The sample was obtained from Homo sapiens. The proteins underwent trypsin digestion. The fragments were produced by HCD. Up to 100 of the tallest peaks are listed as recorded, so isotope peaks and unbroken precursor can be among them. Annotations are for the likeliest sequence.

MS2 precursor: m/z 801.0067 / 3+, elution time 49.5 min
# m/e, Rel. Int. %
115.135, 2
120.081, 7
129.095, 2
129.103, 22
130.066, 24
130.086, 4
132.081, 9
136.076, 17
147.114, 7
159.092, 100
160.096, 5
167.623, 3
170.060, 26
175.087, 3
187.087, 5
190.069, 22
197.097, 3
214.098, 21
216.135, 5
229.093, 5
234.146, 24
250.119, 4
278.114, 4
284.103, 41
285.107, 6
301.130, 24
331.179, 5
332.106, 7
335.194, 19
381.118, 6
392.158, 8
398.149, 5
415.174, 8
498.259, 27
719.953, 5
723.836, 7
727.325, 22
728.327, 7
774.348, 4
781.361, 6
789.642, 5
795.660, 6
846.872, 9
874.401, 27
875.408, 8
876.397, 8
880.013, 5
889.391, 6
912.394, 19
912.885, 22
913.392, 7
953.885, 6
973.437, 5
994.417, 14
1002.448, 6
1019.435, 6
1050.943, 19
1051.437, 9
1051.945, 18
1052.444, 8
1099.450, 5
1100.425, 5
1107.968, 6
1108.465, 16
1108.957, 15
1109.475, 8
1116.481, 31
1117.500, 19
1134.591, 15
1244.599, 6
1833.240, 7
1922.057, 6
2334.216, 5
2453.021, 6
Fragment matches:
mz,ion
120.08,immonium F
129.10,y(1)-H2O+
130.09,y(1)-NH3+
136.08,immonium Y
147.11,y(1)+
159.09,immonium W
160.10,immonium W isotope
216.14,y(2)-H2O+
229.09,internal NN
234.15,y(2)+
250.12,internal NY-CO
278.11,internal NY
284.10,b(2)-NH3+
285.11,b(2)-NH3+ isotope
301.13,b(2)+
335.19,y(3)+
392.16,internal NNY
398.15,b(3)-NH3+
415.17,b(3)+
498.26,y(4)+
727.33,y(6)+
728.33,y(6)+ isotope
846.87,y(13)++
874.40,y(7)+
875.41,y(7)+ isotope
912.39,y(14)++
1002.45,y(8)+
1050.94,y(16)++
1051.44,y(16)++ isotope
1051.95,y(16)++ 2nd isotope
1052.44,y(16)++ 3rd isotope
1099.45,y(17)-NH3++
1107.97,y(17)++
1108.47,y(17)++ isotope
1108.96,y(17)++ 2nd isotope
1244.60,y(10)+
Best candidate: WNNYMM[+15.9949]DWKNQFNDYTSK 0.90
Chemical formula: C107H145N27O33S2; Mass error: +1.8 ppm; Explained intensity: 60%; Bond coverage: 13 of 17